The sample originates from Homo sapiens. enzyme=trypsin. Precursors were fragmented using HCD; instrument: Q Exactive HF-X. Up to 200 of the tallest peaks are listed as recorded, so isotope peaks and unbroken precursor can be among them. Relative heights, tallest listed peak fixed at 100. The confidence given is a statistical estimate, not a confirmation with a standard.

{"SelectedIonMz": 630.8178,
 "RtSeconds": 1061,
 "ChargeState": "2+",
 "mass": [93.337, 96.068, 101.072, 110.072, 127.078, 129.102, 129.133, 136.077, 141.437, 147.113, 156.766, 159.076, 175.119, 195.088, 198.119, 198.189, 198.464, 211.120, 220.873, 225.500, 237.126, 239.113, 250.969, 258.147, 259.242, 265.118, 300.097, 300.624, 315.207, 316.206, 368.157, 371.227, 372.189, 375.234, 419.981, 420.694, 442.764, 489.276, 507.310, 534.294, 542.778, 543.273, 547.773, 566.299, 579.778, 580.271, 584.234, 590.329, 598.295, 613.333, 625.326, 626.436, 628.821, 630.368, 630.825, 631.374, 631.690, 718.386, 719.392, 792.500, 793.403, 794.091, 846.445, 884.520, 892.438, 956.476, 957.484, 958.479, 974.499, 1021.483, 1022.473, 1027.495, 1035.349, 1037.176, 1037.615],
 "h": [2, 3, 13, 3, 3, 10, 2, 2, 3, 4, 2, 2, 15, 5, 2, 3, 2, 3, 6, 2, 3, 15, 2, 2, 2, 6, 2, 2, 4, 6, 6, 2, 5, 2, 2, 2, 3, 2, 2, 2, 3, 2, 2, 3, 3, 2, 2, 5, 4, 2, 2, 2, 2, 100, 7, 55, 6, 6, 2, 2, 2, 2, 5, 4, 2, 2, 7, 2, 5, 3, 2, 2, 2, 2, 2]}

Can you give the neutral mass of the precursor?
Result 1259.621 Da; calc: (m/z − 1.00728) × 2.

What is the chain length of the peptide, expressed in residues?
11 residues long.

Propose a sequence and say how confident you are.
ASQQQQTNSIR
How sure: 0.99

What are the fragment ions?
y1 = 175.119; y3 = 375.234; y4 = 489.276; y5 = 590.329; y6 = 718.386; y7 = 846.445; y8 = 974.499; b2 = 159.076; y8-H2O = 956.476; y8-NH3 = 957.484; y9-H2O++ = 542.778; y9-NH3++ = 543.273; imm. Q = 101.072; y6 M+1 = 719.392

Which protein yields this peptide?
Nibrin (NBN, O60934), residues 446 to 456.

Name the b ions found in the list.
b2.

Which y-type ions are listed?
y1, y3, y4, y5, y6, y7 and y8.

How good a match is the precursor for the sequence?
Calc. m/z 630.8182, error -0.6 ppm.